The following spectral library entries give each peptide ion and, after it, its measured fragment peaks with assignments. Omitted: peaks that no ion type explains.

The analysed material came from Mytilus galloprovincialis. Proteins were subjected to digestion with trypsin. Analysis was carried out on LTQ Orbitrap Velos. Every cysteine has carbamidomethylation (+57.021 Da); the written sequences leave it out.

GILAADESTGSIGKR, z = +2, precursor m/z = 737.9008
143.082 | 6 internal AA
143.118 | 65 a(2)+
157.134 | 21 internal LA-CO
158.092 | 6 y(1)-NH3+
159.077 | 8 internal TG
171.077 | 5 internal ST-H2O
171.113 | 78 b(2)+
175.120 | 77 y(1)+
185.129 | 48 internal LA
186.124 | 24 internal GK
187.072 | 17 internal AD
189.087 | 6 internal ST
199.073 | 6 internal ES-H2O
199.183 | 5 internal IL-CO
217.083 | 17 internal ES
227.176 | 5 internal IL
245.078 | 21 internal DE
256.166 | 8 internal LAA
258.109 | 17 internal AAD
266.189 | 4 b(3)-H2O+
284.198 | 100 b(3)+
286.189 | 9 y(2)-NH3+
303.214 | 10 y(2)+
314.099 | 6 internal DES-H2O
316.113 | 6 internal ADE
327.239 | 7 a(4)+
332.112 | 7 internal DES
333.140 | 5 internal STGS
343.210 | 19 y(3)-NH3+
355.234 | 18 b(4)+
360.236 | 23 y(3)+
371.196 | 8 internal LAAD
403.232 | 5 y(8)++
458.748 | 9 y(9)-H2O++
473.320 | 10 y(4)+
560.353 | 10 y(5)+
560.781 | 7 y(11)++
596.301 | 7 y(12)++
600.344 | 4 y(6)-NH3+
617.374 | 41 y(6)+
718.422 | 35 y(7)+
805.454 | 80 y(8)+
916.488 | 13 y(9)-H2O+
934.497 | 81 y(9)+
1032.506 | 7 y(10)-NH3+
1049.523 | 95 y(10)+
1102.541 | 7 y(11)-H2O+
1120.562 | 99 y(11)+
1191.599 | 79 y(12)+
1304.691 | 17 y(13)+
Probability: 99%

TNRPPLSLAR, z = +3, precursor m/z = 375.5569
112.087 | 6 Imm-R-NH3
157.108 | 9 y(1)-H2O+
157.133 | 5 internal LA-CO
158.092 | 37 y(1)-NH3+
167.118 | 7 internal PP-CO
173.129 | 80 internal LS-CO
175.119 | 82 y(1)+
177.598 | 4 b(3)-H2O++
183.149 | 19 internal PL-CO
185.128 | 4 internal LA
186.603 | 11 b(3)++
195.112 | 7 internal PP
198.087 | 4 b(2)-H2O+
201.123 | 31 internal LS
211.144 | 9 internal PL
216.098 | 10 b(2)+
229.130 | 30 y(2)-NH3+
235.130 | 9 b(4)++
246.156 | 33 y(2)+
254.163 | 6 internal RP
271.151 | 25 internal NR
275.142 | 4 b(5)-NH3++
280.165 | 5 internal PLS-H2O
283.656 | 13 b(5)++
298.176 | 9 internal PLS
342.214 | 4 y(3)-NH3+
344.203 | 8 a(3)+
354.188 | 15 b(3)-H2O+
355.170 | 9 b(3)-NH3+
359.240 | 21 y(3)+
368.204 | 5 internal NRP
369.552 | 5 precursor-H2O+++
369.885 | 6 precursor-H2O+++ 13C
372.199 | 46 b(3)+
395.228 | 5 internal PPLS
429.241 | 4 y(4)-NH3+
446.272 | 100 y(4)+
452.225 | 6 b(4)-NH3+
455.284 | 20 y(8)++
469.252 | 10 b(4)+
503.304 | 3 y(9)-H2O++
503.798 | 4 y(9)-NH3++
512.306 | 42 y(9)++
559.355 | 15 y(5)+
656.408 | 10 y(6)+
679.391 | 4 b(6)+
753.464 | 5 y(7)+
Probability: 99%

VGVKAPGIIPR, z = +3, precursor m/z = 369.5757
127.087 | 4 internal PG-CO
129.103 | 97 a(2)+
139.086 | 2 b(2)-H2O+
141.103 | 7 internal AP-CO
143.118 | 6 internal GI-CO
155.082 | 73 internal PG
157.098 | 13 b(2)+
158.093 | 21 y(1)-NH3+
169.098 | 10 internal AP
171.113 | 3 internal GI
175.119 | 94 y(1)+
183.150 | 4 internal IP-CO
193.133 | 4 y(3)++
200.140 | 7 internal KA
211.145 | 4 internal IP
226.119 | 18 internal APG
228.172 | 6 a(3)+
238.155 | 5 b(3)-H2O+
255.146 | 66 y(2)-NH3+
268.166 | 63 b(6)-NH3++
272.172 | 100 y(2)+
285.193 | 2 internal GVK
299.209 | 3 internal VKA
326.711 | 5 y(6)++
339.203 | 8 internal APGI
356.230 | 19 internal GVKA
381.250 | 7 internal PGII
385.257 | 31 y(3)+
426.275 | 6 y(8)++
437.290 | 4 b(5)-H2O+
455.298 | 8 b(5)+
467.303 | 3 y(9)-NH3++
475.812 | 6 y(9)++
498.340 | 10 y(4)+
504.322 | 42 y(10)++
555.362 | 26 y(5)+
609.373 | 16 b(7)+
652.415 | 42 y(6)+
722.457 | 18 b(8)+
723.455 | 22 y(7)+
851.547 | 3 y(8)+
Probability: 99%

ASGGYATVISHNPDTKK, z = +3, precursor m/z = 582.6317
110.071 | 6 Imm-H
129.102 | 24 y(1)-H2O+
130.086 | 3 y(1)-NH3+
131.081 | 10 a(2)+
136.076 | 100 Imm-Y
141.066 | 6 b(2)-H2O+
145.060 | 9 internal SG
147.113 | 7 y(1)+
155.081 | 6 internal AT-H2O
159.076 | 19 b(2)+
173.092 | 7 internal AT
173.128 | 21 internal TV-CO
183.112 | 8 internal TV-H2O
184.071 | 4 internal SGG-H2O
185.092 | 10 internal PD-CO
193.097 | 34 internal GY-CO
197.103 | 7 internal SH-CO
198.087 | 14 b(3)-H2O+
201.123 | 11 internal TV
202.082 | 12 internal SGG
207.087 | 15 internal SH-H2O
207.112 | 10 internal YA-CO
212.102 | 5 internal NP
212.139 | 5 internal TK-H2O
213.087 | 15 internal PD
221.092 | 8 internal GY
224.115 | 4 internal HN-CO
225.098 | 29 internal SH
230.149 | 12 internal TK
235.108 | 8 internal YA
252.109 | 12 internal HN
273.118 | 5 b(4)+
275.207 | 8 y(2)+
278.113 | 14 internal GGY
292.128 | 3 internal GYA
314.135 | 5 internal PDT
320.171 | 4 internal ISH-H2O
338.179 | 4 internal ISH
339.141 | 8 internal SHN
349.150 | 4 internal GGYA
376.255 | 16 y(3)+
418.172 | 3 b(5)-H2O+
420.221 | 3 y(7)++
442.231 | 6 internal PDTK
452.223 | 4 internal ISHN
463.738 | 4 y(8)++
520.279 | 5 y(9)++
569.814 | 6 y(10)++
588.334 | 23 y(5)+
620.339 | 12 y(11)++
646.850 | 3 y(12)-H2O++
655.855 | 15 y(12)++
702.379 | 13 y(6)+
737.388 | 4 y(13)++
737.891 | 4 y(13)++ 13C
765.906 | 5 y(14)++
794.410 | 11 y(15)++
837.926 | 4 y(16)++
839.431 | 9 y(7)+
926.466 | 25 y(8)+
1039.551 | 18 y(9)+
1138.614 | 8 y(10)+
1239.662 | 7 y(11)+
Probability: 99%

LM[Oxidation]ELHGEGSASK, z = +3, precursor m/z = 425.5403
110.071 | 10 Imm-H
129.102 | 34 y(1)-H2O+
130.086 | 15 y(1)-NH3+
147.113 | 27 y(1)+
197.129 | 14 b(2)-CH4SO+
216.135 | 8 y(2)-H2O+
234.145 | 20 y(2)+
261.127 | 9 b(2)+
305.182 | 5 y(3)+
320.660 | 7 b(5)++
326.172 | 6 b(3)-CH4SO+
362.183 | 6 internal ELH-H2O
380.192 | 7 internal ELH
386.683 | 27 y(8)++
390.169 | 11 b(3)+
404.207 | 62 precursor-CH4SO+++
443.225 | 17 y(9)++
449.236 | 10 y(5)+
476.714 | 4 b(9)-H2O++
498.740 | 30 y(10)-H2O++
507.746 | 31 y(10)++
527.227 | 5 internal M[Oxidation]ELH
549.265 | 37 y(11)-CH4SO++
572.260 | 8 y(11)-H2O++
578.277 | 5 y(6)+
581.264 | 100 y(11)++
635.299 | 37 y(7)+
772.359 | 15 y(8)+
Probability: 99%